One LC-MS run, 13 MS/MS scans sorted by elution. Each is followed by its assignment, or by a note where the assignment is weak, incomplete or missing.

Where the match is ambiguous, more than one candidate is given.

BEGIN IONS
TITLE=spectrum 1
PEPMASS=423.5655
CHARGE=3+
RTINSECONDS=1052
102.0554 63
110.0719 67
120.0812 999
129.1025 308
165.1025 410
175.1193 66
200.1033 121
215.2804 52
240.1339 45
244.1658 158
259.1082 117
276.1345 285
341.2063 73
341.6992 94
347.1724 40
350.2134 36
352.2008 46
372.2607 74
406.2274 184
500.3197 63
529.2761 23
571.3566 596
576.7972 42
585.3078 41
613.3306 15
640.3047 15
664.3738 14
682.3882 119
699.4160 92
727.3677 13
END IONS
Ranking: unassigned

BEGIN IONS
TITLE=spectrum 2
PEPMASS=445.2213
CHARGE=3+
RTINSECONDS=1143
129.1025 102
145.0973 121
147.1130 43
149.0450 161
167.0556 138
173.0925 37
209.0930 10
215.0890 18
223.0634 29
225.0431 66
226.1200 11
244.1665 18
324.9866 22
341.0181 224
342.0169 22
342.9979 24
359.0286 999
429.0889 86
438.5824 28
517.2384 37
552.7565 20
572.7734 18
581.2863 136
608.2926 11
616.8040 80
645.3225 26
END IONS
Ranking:
1) TAWREEEREK (likely)
Assignments: 147.1130: y1, 581.2863: y8++, 616.8040: y9++, 173.0925: b2, 129.1025: y1-H2O, 572.7734: y8-NH3++, 608.2926: y9-NH3++, 145.0973: a2

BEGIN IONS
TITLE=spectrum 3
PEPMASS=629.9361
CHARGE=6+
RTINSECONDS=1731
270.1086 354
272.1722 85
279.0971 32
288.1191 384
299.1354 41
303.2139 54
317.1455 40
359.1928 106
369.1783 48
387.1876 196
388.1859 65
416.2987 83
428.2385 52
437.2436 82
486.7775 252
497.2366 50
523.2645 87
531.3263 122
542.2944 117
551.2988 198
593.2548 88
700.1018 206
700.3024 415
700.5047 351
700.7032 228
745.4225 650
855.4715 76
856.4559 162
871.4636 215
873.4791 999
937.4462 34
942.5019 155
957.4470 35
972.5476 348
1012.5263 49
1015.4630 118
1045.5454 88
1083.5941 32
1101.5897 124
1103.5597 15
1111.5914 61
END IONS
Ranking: unknown

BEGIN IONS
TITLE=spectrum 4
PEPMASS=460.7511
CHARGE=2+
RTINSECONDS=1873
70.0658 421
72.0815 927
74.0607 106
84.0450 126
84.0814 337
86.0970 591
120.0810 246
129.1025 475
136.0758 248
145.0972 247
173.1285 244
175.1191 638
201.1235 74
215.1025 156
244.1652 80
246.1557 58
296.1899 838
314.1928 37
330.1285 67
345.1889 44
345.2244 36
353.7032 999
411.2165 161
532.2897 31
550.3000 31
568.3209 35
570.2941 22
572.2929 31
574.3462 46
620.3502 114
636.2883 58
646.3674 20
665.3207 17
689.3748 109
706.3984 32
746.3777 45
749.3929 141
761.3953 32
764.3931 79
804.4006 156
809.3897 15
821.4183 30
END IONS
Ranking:
1) VDDFLRR (possible)
Assignments: 175.1191: y1, 296.1899: y4++, 706.3984: y5, 353.7032: y5++, 821.4183: y6, 411.2165: y6++, 215.1025: b2, 330.1285: b3, 746.3777: b6, 314.1928: y2-NH3, 574.3462: y4-NH3, 689.3748: y5-NH3, 345.1889: y5-NH3++, 804.4006: y6-NH3, 532.2897: int DFLR, 72.0815: imm(V), 86.0970: imm(L/I), 120.0810: imm(F)

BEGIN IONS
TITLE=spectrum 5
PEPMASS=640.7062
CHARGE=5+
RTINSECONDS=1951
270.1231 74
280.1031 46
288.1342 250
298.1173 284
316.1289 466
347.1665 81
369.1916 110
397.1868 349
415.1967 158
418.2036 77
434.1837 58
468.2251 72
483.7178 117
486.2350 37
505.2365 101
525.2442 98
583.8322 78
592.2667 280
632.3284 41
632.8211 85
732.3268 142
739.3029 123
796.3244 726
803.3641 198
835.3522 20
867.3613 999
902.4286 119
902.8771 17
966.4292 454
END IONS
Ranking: unassigned

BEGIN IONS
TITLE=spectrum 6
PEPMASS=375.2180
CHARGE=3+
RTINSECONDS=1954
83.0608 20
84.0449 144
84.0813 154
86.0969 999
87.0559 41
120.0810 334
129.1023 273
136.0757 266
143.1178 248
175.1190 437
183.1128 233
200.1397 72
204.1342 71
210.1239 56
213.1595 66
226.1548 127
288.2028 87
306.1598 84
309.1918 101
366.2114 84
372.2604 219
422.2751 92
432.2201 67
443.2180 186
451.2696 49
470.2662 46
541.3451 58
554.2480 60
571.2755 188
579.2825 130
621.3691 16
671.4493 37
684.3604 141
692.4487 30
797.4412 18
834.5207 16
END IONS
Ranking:
1) QVVIIQHMR (confident)
Mods: none
Elemental formula: C49H86N16O12S
Precursor error: -0.9 ppm
From protein: Integrator complex subunit 4 (Ints4, Q8CIM8)
Protein positions: 719-727
Taxon: Mus musculus
Order not shown by the fragments: Q1-V3
Assignments: 175.1190: y1, 306.1598: y2, 443.2180: y3, 571.2755: y4, 684.3604: y5, 797.4412: y6, 554.2480: y4-NH3, 210.1239: b2-H2O, 309.1918: b3-H2O, 422.2751: b4-H2O, 200.1397: a2, 213.1595: int VI, 84.0449: imm(Q-NH3), 86.0969: imm(L/I)

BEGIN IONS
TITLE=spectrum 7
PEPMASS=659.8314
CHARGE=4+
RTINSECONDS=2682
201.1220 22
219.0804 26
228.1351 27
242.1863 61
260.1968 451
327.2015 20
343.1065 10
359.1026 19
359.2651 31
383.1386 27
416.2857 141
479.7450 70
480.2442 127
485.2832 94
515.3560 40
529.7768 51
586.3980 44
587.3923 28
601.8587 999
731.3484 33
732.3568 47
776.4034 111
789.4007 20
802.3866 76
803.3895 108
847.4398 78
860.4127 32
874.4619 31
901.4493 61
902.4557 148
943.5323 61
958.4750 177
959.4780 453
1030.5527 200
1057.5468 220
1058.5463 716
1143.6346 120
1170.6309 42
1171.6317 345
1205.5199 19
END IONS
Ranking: unassigned

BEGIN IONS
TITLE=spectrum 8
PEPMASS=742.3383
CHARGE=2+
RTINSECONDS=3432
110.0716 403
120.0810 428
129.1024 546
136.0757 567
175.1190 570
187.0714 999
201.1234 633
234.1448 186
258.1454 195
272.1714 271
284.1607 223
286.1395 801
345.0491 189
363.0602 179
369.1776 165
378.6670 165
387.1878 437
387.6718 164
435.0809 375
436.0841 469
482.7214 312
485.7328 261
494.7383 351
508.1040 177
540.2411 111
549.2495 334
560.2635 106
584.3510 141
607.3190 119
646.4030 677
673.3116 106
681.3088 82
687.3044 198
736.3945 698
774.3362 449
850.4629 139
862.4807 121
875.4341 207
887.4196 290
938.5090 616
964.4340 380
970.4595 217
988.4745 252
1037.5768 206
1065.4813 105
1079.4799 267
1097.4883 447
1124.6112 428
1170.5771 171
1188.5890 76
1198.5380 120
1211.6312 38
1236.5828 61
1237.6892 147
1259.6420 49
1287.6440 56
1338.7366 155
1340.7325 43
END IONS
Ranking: none found
Some peaks fit a peptide that may have been co-isolated: REAESNSITLSVYEPFKVR [z=3] - 175.1190: y1, 646.4030: y5, 687.3044: b6, 774.3362: b7, 887.4196: b8, 938.5090: y7, 988.4745: b9, 1037.5768: y8, 1124.6112: y9, 1188.5890: b11, 1237.6892: y10, 1338.7366: y11

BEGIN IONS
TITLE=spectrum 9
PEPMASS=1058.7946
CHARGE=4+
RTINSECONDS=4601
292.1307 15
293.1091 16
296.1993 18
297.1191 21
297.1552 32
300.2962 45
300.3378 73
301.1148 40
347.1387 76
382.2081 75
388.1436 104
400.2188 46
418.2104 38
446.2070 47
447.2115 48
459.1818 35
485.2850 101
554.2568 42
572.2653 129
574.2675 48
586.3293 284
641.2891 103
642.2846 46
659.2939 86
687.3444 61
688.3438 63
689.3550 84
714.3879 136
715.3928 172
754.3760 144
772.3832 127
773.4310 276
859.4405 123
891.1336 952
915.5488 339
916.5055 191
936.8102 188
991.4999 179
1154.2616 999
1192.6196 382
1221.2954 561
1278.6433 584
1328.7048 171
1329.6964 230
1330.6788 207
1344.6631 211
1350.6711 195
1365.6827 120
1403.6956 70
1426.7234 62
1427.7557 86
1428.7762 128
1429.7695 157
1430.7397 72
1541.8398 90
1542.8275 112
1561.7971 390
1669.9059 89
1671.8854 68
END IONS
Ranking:
1) LASQGDSIGSQLGPIHPPPRTSMTEEYRVPDGMVGLIIGR (possible)
Assignments: 915.5488: y9, 773.4310: y14++, 891.1336: y24+++, 936.8102: y25+++, 1154.2616: y32+++, 400.2188: b4, 572.2653: b6, 659.2939: b7, 772.3832: b8, 1561.7971: b16, 1278.6433: y23-H2O++, 382.2081: b4-H2O, 554.2568: b6-H2O, 641.2891: b7-H2O, 754.3760: b8-H2O, 301.1148: int QGD, 388.1436: int SQGD

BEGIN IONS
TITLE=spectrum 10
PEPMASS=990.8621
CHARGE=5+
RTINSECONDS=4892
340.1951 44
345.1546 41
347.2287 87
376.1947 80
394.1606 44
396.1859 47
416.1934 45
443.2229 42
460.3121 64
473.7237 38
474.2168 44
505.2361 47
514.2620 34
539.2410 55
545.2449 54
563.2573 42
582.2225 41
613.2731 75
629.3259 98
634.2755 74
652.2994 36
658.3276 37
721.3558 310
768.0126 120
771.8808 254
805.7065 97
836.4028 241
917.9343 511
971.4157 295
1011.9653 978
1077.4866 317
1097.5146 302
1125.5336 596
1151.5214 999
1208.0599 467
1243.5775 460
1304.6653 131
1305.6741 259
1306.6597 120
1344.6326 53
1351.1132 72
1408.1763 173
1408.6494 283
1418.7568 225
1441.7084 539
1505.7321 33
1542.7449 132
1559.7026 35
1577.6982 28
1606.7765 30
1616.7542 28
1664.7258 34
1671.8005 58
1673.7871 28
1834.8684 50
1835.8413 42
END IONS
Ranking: unknown

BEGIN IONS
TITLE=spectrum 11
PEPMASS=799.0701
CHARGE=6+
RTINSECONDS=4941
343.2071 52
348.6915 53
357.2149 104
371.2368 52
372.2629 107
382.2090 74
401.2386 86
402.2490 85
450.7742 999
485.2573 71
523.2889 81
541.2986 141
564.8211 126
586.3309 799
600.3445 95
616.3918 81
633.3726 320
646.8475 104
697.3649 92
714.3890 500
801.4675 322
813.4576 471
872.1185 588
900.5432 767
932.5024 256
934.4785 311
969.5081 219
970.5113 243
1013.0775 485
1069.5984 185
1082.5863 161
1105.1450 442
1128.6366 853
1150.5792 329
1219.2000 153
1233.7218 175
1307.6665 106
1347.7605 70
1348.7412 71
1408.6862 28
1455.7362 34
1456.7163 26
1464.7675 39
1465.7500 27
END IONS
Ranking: no peptide assigned

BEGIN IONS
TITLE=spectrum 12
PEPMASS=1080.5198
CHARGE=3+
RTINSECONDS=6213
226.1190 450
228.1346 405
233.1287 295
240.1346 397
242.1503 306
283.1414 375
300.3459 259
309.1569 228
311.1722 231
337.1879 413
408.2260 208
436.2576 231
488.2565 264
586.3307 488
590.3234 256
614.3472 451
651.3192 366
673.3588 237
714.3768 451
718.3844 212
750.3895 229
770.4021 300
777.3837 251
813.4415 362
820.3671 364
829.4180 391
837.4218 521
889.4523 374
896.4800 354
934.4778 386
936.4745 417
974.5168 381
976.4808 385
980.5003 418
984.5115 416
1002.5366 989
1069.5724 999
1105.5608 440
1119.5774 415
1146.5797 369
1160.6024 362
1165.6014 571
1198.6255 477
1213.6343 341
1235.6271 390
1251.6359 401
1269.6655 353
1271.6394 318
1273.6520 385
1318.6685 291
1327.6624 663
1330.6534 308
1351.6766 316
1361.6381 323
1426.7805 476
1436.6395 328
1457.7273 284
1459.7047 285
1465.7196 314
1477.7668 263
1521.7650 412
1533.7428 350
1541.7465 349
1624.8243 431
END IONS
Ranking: no confident match

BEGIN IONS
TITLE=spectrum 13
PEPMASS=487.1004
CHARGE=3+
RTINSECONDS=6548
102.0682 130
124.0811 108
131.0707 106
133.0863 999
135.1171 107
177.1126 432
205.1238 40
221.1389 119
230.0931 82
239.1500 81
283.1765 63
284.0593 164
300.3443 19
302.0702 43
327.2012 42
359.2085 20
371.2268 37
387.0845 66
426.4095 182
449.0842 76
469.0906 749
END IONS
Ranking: no peptide assigned

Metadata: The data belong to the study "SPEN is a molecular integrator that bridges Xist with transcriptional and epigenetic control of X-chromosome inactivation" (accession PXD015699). Sampled organism(s): Mus musculus. The sample: material: nuclear extract; extract: GFP-trap immunoprecipitate. The peptides result from digestion with trypsin. Fragmentation by HCD; spectra measured on Q Exactive HF-X.